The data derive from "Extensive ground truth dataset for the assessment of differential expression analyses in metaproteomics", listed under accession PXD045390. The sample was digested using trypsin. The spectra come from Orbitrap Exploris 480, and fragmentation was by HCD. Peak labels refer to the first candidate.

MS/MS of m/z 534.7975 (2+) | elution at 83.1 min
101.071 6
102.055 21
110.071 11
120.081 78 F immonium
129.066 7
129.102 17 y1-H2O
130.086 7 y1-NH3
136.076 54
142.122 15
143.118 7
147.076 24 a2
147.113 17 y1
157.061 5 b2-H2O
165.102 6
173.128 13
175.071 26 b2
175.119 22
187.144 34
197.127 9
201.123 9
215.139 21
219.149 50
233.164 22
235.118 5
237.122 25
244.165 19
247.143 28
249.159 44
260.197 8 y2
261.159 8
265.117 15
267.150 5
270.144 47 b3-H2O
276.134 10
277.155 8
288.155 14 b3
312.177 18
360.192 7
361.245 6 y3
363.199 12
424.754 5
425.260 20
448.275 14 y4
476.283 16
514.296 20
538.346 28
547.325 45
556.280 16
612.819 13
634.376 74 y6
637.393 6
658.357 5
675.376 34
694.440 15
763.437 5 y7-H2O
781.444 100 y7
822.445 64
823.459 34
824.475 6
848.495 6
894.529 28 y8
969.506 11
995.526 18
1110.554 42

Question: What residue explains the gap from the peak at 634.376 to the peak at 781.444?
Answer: The peaks are 147.068 apart, matching phenylalanine (F) with residue mass 147.068.

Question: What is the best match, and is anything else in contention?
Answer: SSLFSVSTLK
Estimated confidence: very strong
Lower-ranked matches: none found
Likely co-fragmented peptide: ITYIDGDEGVLLHR (3+), giving 175.12: y1, 215.14: b2, 312.18: y2, 425.26: y3, 538.35: y4, 694.44: y6, 995.53: y9, 1110.55: y10